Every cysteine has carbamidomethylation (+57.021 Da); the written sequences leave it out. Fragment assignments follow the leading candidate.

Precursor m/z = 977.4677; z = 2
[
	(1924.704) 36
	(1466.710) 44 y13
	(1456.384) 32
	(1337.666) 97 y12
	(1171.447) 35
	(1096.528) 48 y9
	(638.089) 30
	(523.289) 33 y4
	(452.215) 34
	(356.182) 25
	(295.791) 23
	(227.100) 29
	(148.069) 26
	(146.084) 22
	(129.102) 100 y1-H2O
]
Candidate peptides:
1. ETKEEAGLSEDELNVYK (very likely, 90%)
Theoretical neutral mass: 1952.9215 Da
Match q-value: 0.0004
Protein: Bis(5'-nucleosyl)-tetraphosphatase [asymmetrical] (LOC113505248, A0A7E5WSA8)
Species: Trichoplusia ni
Measured neutral mass: 1952.921 Da
Residues whose order the peaks leave open: E1-E4, A6-L8, S9-L13, N14-K17

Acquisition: The study covers Spodoptera frugiperda and Trichoplusia ni. Conditions of this sample: strain: High Five; material: cells; extract: tryptic peptides, high pH reversed-phase prefractionated; method: MaxQuant Andromeda peak list, HCD FTMS. Protease used: trypsin. Where isotope peaks gave a fragment's charge, it was converted to its singly charged m/z.